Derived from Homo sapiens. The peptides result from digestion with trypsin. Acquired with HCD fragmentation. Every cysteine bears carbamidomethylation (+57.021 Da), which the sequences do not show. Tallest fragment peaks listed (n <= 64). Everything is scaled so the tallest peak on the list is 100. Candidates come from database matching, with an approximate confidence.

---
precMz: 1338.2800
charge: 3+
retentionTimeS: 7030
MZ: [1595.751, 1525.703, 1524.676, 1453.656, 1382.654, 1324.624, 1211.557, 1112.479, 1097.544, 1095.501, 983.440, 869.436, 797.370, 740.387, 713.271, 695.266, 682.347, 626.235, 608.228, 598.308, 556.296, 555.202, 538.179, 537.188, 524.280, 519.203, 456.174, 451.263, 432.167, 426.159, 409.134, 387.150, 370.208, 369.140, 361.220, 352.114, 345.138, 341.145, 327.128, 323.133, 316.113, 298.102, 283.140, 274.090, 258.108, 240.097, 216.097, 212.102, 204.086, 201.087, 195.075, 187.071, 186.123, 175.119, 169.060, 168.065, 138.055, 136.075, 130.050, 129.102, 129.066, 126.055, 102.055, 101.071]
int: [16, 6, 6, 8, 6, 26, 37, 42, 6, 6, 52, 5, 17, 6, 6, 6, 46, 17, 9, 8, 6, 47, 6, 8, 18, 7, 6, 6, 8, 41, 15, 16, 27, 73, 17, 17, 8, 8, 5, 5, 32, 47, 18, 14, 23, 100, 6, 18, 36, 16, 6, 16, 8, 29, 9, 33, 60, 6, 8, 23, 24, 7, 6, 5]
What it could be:
#1 QQEGEASSQDMTAQVTSPSGK[Acetyl]VEAAEIVEGEDSAYSVR (90%)
Mods: acetylation on K21; Chemical formula: C164H262N46O69S; Calculated mass: 4011.8127 Da; Error: +1.4 ppm; Cleavages seen: 12 of 37; Protein: Filamin-C (FLNC, Q14315); Residues: 2240-2277; Organism: Homo sapiens; Precursor neutral mass: 4011.818 Da; Residues whose order the peaks leave open: Q1-K21, V22-E23, G30-E31, S33-A34, S36-V37
Labelled peaks:
240.097 b(2)-NH3
369.140 b(3)-NH3
983.440 y(9)
298.102 int. EGE-H2O
555.202 b(5)-NH3
682.347 y(6)
1112.479 y(10)
426.159 b(4)-NH3
1211.557 y(11)
316.113 int. EGE
175.119 y(1)
1324.624 y(12)
258.108 int. QE
524.280 y(4)
797.370 y(7)
626.235 b(6)-NH3
361.220 y(3)
201.087 int. EA
187.071 int. EG
387.150 int. EGEA
1595.751 y(15)
169.060 int. EG-H2O
345.138 int. GEAS
1453.656 y(13)
102.055 imm(E)
713.271 b(7)-NH3
216.097 int. SQ
1095.501 b(21)^2
1525.703 y(29)-H2O^2
136.075 imm(Y)
101.071 a(1)